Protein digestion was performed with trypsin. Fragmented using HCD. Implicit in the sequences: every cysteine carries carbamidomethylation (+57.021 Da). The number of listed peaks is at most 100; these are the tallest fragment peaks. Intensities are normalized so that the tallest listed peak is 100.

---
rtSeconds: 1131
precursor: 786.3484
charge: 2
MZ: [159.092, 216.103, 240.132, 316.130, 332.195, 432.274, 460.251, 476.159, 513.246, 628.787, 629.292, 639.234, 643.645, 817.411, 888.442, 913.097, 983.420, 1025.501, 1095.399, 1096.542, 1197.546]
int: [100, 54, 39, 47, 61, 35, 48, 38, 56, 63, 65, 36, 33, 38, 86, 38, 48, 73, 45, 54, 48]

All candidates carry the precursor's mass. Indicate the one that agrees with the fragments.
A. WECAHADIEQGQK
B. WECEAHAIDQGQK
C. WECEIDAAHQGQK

WECAHADIEQGQK, option A.

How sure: secure
Fragment assignments: 159.092 is W immonium, 316.130 is b2, 332.195 is y3, 460.251 is y4, 476.159 is b3, 513.246 is y9^2, 628.787 is y11^2, 629.292 is y11^2 M+1, 817.411 is y7, 888.442 is y8, 983.420 is b8, 1025.501 is y9, 1096.542 is y10